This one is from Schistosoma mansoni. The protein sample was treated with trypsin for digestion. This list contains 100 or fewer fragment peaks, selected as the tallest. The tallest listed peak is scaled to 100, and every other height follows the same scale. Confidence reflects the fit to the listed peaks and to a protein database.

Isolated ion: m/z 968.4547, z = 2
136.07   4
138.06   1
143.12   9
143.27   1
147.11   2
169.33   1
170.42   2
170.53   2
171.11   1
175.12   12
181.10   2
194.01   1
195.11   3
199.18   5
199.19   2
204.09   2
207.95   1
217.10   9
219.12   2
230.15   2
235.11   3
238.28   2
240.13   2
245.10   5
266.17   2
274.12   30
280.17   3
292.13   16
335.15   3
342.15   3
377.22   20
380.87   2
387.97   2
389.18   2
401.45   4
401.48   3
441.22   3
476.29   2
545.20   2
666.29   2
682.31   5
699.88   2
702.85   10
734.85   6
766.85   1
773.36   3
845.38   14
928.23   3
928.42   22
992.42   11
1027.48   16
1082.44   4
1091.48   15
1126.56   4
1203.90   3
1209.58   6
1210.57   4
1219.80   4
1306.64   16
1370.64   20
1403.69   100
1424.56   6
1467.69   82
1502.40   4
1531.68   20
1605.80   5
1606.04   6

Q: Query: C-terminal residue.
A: Arginine, symbol R.

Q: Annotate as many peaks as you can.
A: y(1) +R (175.12) | y(5) (682.31) | y(6) +Y (845.38) | y(7) +M(ox) (992.42) | y(8) +V (1091.48) | y(12) (1531.68) | b(2) +FS (235.11) | b(3) +G (292.13) | y(7)-CH4SO (928.42) | y(8)-CH4SO (1027.48) | y(9)-CH4SO (1126.56) | y(11)-CH4SO (1370.64) | y(12)-CH4SO (1467.69) | b(2)-H2O (217.10) | b(3)-H2O (274.12) | PPM(ox) internal (342.15) | PPM(ox)V internal (441.22) | imm(Y) (136.07)

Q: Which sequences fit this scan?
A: FSGIPPM(ox)VVM(ox)YSQYER
ID confidence: 99%

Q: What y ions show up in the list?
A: y1, y5, y6, y7, y8 and y12.

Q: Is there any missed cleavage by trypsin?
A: There are none.

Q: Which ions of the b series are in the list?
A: b2 and b3.